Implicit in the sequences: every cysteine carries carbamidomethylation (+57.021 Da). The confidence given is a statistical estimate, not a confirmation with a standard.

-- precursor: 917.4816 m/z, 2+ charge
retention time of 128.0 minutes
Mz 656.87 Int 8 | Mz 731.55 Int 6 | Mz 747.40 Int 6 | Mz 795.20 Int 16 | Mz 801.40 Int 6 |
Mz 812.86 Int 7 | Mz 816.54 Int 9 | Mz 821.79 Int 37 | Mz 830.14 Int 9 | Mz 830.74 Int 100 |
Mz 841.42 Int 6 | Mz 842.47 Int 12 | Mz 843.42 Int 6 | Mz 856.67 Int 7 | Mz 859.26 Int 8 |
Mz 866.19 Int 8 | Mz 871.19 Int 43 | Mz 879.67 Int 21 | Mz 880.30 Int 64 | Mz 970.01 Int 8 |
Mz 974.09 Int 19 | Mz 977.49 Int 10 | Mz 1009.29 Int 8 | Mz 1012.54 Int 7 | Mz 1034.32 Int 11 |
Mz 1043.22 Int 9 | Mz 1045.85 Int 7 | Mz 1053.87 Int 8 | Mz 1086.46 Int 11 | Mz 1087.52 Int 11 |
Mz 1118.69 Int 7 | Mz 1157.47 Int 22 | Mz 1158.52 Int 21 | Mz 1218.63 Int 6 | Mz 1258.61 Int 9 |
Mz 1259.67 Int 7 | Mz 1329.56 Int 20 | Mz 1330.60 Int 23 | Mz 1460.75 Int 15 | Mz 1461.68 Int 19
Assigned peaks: 880.30 b_18++, 1157.47 b_12, 1329.56 b_14, 1460.75 b_15, 1086.46 b_11, 1258.61 b_13, 859.26 b_9, 1259.67 b_13 isotope, 841.42 b_9-H2O, 1218.63 y_12-NH3
Best hit: DGANIAGFLKVATAMQAVG (confidence 0.99)
Precursor mass error: +1.7 ppm
Backbone bonds with an ion: 7 of 18
From protein: NADP-specific glutamate dehydrogenase (gdh1, P78804)
Protein's organism: Schizosaccharomyces pombe
Residues the ladder does not order: D1-L9, K10-V11, Q16-V18

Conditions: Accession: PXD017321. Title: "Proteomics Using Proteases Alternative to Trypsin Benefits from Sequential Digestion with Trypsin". Source organism: Schizosaccharomyces pombe OY26. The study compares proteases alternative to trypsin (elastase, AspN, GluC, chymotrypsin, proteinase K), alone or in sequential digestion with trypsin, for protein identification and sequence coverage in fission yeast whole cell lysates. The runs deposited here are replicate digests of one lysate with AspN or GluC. Experimental condition: strain: oy26; material: whole cell lysate; extract: in-gel digest with AspN. The proteins underwent Asp-N digestion. Precursors were fragmented using CID; instrument: LTQ Orbitrap Elite. Low-resolution MS/MS; allow 0.5 m/z on fragment masses.